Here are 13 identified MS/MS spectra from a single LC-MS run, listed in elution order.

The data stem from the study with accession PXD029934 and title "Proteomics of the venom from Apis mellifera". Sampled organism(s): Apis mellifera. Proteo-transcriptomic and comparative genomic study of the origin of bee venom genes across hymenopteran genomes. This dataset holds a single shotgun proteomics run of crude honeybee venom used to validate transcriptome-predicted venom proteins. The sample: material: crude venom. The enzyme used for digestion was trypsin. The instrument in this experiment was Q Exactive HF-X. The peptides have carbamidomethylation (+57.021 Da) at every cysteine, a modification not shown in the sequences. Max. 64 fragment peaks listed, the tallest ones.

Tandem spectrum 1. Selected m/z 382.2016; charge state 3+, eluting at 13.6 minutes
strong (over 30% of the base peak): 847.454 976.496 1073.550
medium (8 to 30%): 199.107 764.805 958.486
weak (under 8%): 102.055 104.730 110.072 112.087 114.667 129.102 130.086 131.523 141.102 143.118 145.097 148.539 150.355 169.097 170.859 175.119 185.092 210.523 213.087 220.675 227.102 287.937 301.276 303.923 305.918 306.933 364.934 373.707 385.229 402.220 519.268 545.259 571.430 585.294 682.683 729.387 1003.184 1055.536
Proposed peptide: APETALCARR
Confidence in the match: good
Also possible: none close
Mods: only the fixed ones
Protein: Apamin (P01500)
Protein positions: 32-41
Order not fixed by the main ion series: A5-R9
Peak assignments:
ion	m/z
y1 +R	175.119
y6^2+	373.707
y7 +T	847.454
y8 +E	976.496
y9 +P	1073.550
b2 +AP	169.097
y3-NH3	385.229
y4-NH3	545.259
y6-NH3	729.387
y8-H2O	958.486
y9-H2O	1055.536
a2	141.102
PE-CO internal	199.107
PE internal	227.102
Imm-E	102.055
Imm-R-NH3	112.087

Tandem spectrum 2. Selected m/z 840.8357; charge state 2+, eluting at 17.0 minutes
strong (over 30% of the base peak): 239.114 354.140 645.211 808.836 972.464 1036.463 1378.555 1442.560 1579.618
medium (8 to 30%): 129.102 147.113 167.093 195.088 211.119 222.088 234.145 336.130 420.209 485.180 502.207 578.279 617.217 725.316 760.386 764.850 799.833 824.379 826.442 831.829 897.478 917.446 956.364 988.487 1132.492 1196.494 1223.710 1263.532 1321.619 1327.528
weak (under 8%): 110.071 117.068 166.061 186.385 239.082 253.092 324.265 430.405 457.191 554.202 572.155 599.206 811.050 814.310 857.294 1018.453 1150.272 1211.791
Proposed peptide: THDMCPDVM[Oxidation]SAGESK
Confidence in the match: firm
Also possible: none close
Mods: oxidation on M9
Order not fixed by the main ion series: P6-D7, S10-A11, G12-E13
Peak assignments:
ion	m/z
y1 +K	147.113
y2 +S	234.145
y4 +GE	420.209
y6 +SA	578.279
y7 +M[Oxidation]	725.316
y8 +V	824.379
y10 +PD	1036.463
y11 +C	1196.494
y12 +M	1327.528
y13 +D	1442.560
y14 +H	1579.618
b2 +TH	239.114
b3 +D	354.140
b4 +M	485.180
b5 +C	645.211
b7 +PD	857.294
b8 +V	956.364
y1-H2O	129.102
y8-CH4SO	760.386
y10-CH4SO	972.464
y10-H2O	1018.453
y11-CH4SO	1132.492
y12-CH4SO	1263.532
y13-CH4SO	1378.555
b3-H2O	336.130
a2	211.119
a5	617.217
parent-CH4SO^2+	808.836
parent-H2O^2+	831.829
HD internal	253.092
Imm-H	110.071

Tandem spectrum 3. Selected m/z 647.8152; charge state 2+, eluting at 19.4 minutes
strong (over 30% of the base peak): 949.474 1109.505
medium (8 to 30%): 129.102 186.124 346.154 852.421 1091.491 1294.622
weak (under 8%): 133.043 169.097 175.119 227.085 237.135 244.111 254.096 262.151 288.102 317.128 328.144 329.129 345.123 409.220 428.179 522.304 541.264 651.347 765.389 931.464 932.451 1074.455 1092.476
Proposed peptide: GKCPSNEIFSR
Confidence in the match: firm
Also possible: none close
Mods: only the fixed ones
Protein: Allergen Api m 6.03 / Api m 6.04 (P83563)
Protein positions: 35-45
Order not fixed by the main ion series: G1-K2
Peak assignments:
ion	m/z
y1 +R	175.119
y2 +S	262.151
y3 +F	409.220
y4 +I	522.304
y5 +E	651.347
y6 +N	765.389
y7 +S	852.421
y8 +P	949.474
y9 +C	1109.505
b2 +GK	186.124
b3 +C	346.154
y8-H2O	931.464
y8-NH3	932.451
y9-H2O	1091.491
y9-NH3	1092.476
b2-NH3	169.097
b3-H2O	328.144
b3-NH3	329.129
parent	1294.622
CPS internal	345.123
PSNE internal	428.179
PSNEI internal	541.264
Imm-C(cam)	133.043

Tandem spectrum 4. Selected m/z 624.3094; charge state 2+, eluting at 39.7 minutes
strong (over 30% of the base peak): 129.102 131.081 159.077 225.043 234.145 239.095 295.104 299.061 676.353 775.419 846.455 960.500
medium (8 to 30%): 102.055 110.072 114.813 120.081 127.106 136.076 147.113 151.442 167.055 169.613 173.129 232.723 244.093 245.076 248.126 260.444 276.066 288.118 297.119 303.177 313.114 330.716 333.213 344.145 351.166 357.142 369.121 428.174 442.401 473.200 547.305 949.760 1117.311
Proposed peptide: SAENAVEDVVSK
Confidence in the match: firm
Also possible: none close
Mods: none
Protein: Neuromodulin isoform X1 (LOC552020, A0A7M7LQS4)
Protein positions: 153-164
Order not fixed by the main ion series: S1-A2, D8-V9
Peak assignments:
ion	m/z
y1 +K	147.113
y2 +S	234.145
y3 +V	333.213
y5 +DV	547.305
y6 +E	676.353
y7 +V	775.419
y8 +A	846.455
y9 +N	960.500
b2 +SA	159.077
b3 +E	288.118
b5 +NA	473.200
y1-H2O	129.102
a2	131.081
EN internal	244.093
ED internal	245.076
VED internal	344.145
Imm-E	102.055

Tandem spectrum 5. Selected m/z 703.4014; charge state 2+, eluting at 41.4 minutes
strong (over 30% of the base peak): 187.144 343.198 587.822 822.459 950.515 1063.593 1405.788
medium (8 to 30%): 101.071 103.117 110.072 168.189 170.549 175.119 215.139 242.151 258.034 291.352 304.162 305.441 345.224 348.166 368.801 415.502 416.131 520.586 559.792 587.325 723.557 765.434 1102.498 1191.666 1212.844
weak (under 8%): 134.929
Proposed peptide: TIQLQGPHSVIGR
Confidence in the match: firm
Also possible: none close
Mods: none
Protein: Superoxide dismutase [Cu-Zn] (409398, A0A7M6UDS2)
Protein positions: 101-113
Order not fixed by the main ion series: T1-I2, P7-V10, I11-G12
Peak assignments:
ion	m/z
y1 +R	175.119
y3 +IG	345.224
y7	765.434
y8 +G	822.459
y9 +Q	950.515
y10 +L	1063.593
y11 +Q	1191.666
b2 +TI	215.139
b3 +Q	343.198
y11-H2O^2+	587.325
a2	187.144
parent	1405.788
IQ internal	242.151
Imm-Q	101.071
Imm-H	110.072

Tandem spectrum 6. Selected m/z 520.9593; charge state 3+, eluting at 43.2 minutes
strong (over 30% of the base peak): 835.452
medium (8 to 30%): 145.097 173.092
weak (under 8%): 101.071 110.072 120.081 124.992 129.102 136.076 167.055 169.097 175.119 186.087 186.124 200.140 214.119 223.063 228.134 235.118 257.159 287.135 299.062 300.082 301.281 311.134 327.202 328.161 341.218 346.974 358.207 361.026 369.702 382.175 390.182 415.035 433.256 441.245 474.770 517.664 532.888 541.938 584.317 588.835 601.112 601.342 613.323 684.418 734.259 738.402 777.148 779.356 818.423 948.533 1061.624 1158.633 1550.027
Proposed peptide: TANVNLIPHNAQIR
Confidence in the match: firm
Also possible: none close
Mods: none
Order not fixed by the main ion series: T1-A2, V4-N5, N10-I13
Peak assignments:
ion	m/z
y1 +R	175.119
y5	601.342
y6 +H	738.402
y6^2+	369.702
y7 +P	835.452
y8 +I	948.533
y8^2+	474.770
y9 +L	1061.624
b2 +TA	173.092
b3 +N	287.135
b6 +VNL	613.323
y5-NH3	584.317
y7-NH3	818.423
y10-NH3	1158.633
a2	145.097
AN internal	186.087
NV-CO internal	186.124
NL-CO internal	200.140
NV internal	214.119
NL internal	228.134
PH internal	235.118
VNL internal	327.202
NVN internal	328.161
NLI internal	341.218
NVNL internal	441.245
Imm-Q	101.071
Imm-H	110.072

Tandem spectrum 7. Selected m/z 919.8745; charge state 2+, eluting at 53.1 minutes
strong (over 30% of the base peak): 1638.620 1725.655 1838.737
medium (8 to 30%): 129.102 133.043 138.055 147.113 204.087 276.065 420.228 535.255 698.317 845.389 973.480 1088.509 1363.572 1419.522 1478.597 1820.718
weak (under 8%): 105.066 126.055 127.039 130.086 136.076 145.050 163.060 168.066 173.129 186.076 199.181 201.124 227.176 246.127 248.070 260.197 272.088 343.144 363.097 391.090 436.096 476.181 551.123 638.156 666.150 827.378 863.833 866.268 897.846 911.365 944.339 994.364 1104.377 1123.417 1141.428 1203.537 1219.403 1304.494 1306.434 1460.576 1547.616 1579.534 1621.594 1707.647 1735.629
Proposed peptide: LSCDCDDKFYDCLK
Confidence in the match: firm
Also possible: none close
Mods: only the fixed ones
Order not fixed by the main ion series: none
Peak assignments:
ion	m/z
y1 +K	147.113
y2 +L	260.197
y3 +C	420.228
y4 +D	535.255
y5 +Y	698.317
y6 +F	845.389
y7 +K	973.480
y8 +D	1088.509
y9 +D	1203.537
y10 +C	1363.572
y11 +D	1478.597
y12 +C	1638.620
y13 +S	1725.655
b2 +LS	201.124
b4 +CD	476.181
b7 +CDD	866.268
b8 +K	994.364
b9 +F	1141.428
b10 +Y	1304.494
b11 +D	1419.522
y1-H2O	129.102
y1-NH3	130.086
y6-H2O	827.378
y11-H2O	1460.576
y12-NH3	1621.594
y13-H2O	1707.647
b3-H2O	343.144
b9-H2O	1123.417
a2	173.129
parent-NH3^2+	911.365
parent	1838.737
SC internal	248.070
CD internal	276.065
SCD internal	363.097
DCD internal	391.090
CDC internal	436.096
CDCD internal	551.123
Imm-C(cam)	133.043
Imm-Y	136.076

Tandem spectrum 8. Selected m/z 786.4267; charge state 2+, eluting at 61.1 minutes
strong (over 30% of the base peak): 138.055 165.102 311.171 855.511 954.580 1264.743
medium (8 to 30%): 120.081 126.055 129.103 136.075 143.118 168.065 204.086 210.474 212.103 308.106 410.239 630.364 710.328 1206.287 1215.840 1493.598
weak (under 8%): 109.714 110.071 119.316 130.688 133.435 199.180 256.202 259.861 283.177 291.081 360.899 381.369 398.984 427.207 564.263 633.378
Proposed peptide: FCPNVVPKPLCIK
Confidence in the match: good
Also possible: none close
Mods: only the fixed ones
Protein: Allergen Api m 6.03 / Api m 6.04 (P83563)
Protein positions: 53-65
Order not fixed by the main ion series: F1-C2, P3-V5, P7-K8, P9-K13
Peak assignments:
ion	m/z
y5	630.364
y7 +PK	855.511
y8 +V	954.580
y11 +PNV	1264.743
b2 +FC	308.106
y1-H2O	129.103
PN internal	212.103
PNV internal	311.171
PNVV internal	410.239
Imm-F	120.081

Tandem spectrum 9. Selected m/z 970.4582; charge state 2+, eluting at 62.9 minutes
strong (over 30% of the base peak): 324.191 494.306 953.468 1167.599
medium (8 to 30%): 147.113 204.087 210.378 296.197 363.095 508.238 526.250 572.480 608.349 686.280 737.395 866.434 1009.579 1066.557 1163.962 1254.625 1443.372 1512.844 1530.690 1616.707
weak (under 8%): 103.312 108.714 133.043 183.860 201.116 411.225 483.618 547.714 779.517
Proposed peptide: [Gln->pyro-Glu]-QLVSDCSTISEENPHLK
Confidence in the match: firm
Also possible: none close
Mods: cyclisation to pyroglutamate on the N-terminus
Protein: Odorant binding protein 14 precursor (Obp14, A0A8U0WQC3)
Protein positions: 99-115
Order not fixed by the main ion series: Q1-V3, P14-L16
Peak assignments:
ion	m/z
y1 +K	147.113
y4 +PHL	494.306
y5 +N	608.349
y6 +E	737.395
y7 +E	866.434
y8 +S	953.468
y9 +I	1066.557
y10 +T	1167.599
y11 +S	1254.625
y14 +SDC	1616.707
b3 +[Gln->pyro-Glu]-QLV	324.191
b4 +S	411.225
b5 +D	526.250
b6 +C	686.280
b5-H2O	508.238
a3	296.197
SDC internal	363.095
Imm-C(cam)	133.043

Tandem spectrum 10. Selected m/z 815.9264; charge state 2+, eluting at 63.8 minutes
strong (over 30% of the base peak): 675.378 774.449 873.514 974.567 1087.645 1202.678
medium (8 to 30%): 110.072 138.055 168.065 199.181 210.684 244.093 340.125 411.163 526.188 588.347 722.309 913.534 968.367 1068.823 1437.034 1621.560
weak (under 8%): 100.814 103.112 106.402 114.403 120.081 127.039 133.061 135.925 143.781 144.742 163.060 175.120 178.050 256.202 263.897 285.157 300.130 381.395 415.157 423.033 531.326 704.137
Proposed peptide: ENNADLTVVSGGSVLR
Confidence in the match: firm
Also possible: none close
Mods: none
Protein: Transferrin (Tsf1, Q86PH6)
Protein positions: 432-447
Order not fixed by the main ion series: E1-N2, N3-A4, G12-L15
Peak assignments:
ion	m/z
y1 +R	175.120
y5	531.326
y6 +G	588.347
y7 +S	675.378
y8 +V	774.449
y9 +V	873.514
y10 +T	974.567
y11 +L	1087.645
y12 +D	1202.678
b2 +EN	244.093
b3-H2O	340.125
b4-H2O	411.163
b5-H2O	526.188
NNA internal	300.130
NNAD internal	415.157

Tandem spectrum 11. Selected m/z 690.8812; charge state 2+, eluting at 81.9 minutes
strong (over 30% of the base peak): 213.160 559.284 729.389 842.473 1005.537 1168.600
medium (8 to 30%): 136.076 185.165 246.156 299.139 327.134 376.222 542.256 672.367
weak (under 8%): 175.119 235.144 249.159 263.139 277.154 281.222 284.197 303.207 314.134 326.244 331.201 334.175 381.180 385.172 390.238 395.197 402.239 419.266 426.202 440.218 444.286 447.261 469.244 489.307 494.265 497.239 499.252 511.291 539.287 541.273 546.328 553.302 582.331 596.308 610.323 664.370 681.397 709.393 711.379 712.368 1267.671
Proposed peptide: IVYYLGIPSEAR
Confidence in the match: firm
Also possible: none close
Mods: none
Order not fixed by the main ion series: P8-E10
Peak assignments:
ion	m/z
y1 +R	175.119
y2 +A	246.156
y5 +PSE	559.284
y6 +I	672.367
y7 +G	729.389
y8 +L	842.473
y9 +Y	1005.537
y10 +Y	1168.600
y11 +V	1267.671
b2 +IV	213.160
b3 +Y	376.222
b4 +Y	539.287
b6 +LG	709.393
y5-H2O	541.273
y5-NH3	542.256
y7-H2O	711.379
y7-NH3	712.368
y9-H2O^2+	494.265
a2	185.165
a4	511.291
a6	681.397
VY-CO internal	235.144
YL-CO internal	249.159
VY internal	263.139
YL internal	277.154
LGI internal	284.197
YY-CO internal	299.139
PSE internal	314.134
YY internal	327.134
YLG internal	334.175
PSEA internal	385.172
VYY internal	426.202
YYL internal	440.218
YLGI internal	447.261
YYLG internal	497.239
Imm-Y	136.076

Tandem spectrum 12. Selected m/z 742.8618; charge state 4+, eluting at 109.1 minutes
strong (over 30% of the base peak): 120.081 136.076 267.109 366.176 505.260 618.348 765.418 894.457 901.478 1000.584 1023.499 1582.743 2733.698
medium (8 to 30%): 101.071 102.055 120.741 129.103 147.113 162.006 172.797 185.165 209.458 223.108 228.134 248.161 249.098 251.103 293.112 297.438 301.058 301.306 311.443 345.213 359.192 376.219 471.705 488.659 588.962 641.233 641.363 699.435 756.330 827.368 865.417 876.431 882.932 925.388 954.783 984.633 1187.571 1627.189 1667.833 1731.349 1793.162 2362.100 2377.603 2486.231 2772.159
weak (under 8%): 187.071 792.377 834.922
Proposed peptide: EHVFNEADLNKDGLISYEEFLEQTK
Confidence in the match: firm
Also possible: none close
Mods: none
Protein: Nucleobindin-2 (LOC408600, A0A7M7III5)
Protein positions: 289-313
Order not fixed by the main ion series: E1-H2, F4-E6, L9-L14, I15-Y17
Peak assignments:
ion	m/z
y1 +K	147.113
y2 +T	248.161
y3 +Q	376.219
y4 +E	505.260
y5 +L	618.348
y6 +F	765.418
y7 +E	894.457
y8 +E	1023.499
b2 +EH	267.109
b3 +V	366.176
b6 +FNE	756.330
b7 +A	827.368
b8^2+ +D	471.705
b14	1582.743
y1-H2O	129.103
y3-NH3	359.192
b2-H2O	249.098
b16-H2O^2+	882.932
a1	102.055
AD internal	187.071
SY-CO internal	223.108
LN internal	228.134
SY internal	251.103
YE internal	293.112
Imm-Q	101.071
Imm-F	120.081
Imm-Y	136.076

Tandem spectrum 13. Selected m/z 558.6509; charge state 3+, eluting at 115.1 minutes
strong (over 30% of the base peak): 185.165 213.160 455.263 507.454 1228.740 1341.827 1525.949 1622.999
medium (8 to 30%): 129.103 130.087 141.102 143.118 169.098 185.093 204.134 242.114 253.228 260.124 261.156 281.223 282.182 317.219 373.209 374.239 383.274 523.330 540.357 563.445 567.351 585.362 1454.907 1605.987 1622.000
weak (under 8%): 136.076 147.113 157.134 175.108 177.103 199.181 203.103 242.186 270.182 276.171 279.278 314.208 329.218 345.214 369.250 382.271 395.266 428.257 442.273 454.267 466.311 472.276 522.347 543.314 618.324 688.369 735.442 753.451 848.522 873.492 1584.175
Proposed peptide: M[Oxidation]SLQLVLAALYPPNK
Confidence in the match: good
Also possible: none close
Mods: oxidation on M1
Order not fixed by the main ion series: M1-L5, A8-L10
Peak assignments:
ion	m/z
y1 +K	147.113
y2 +N	261.156
y4 +PP	455.263
y5 +Y	618.324
y8 +AAL	873.492
y10^2+ +VL	543.314
b6	688.369
y1-H2O	129.103
y1-NH3	130.087
Imm-Y	136.076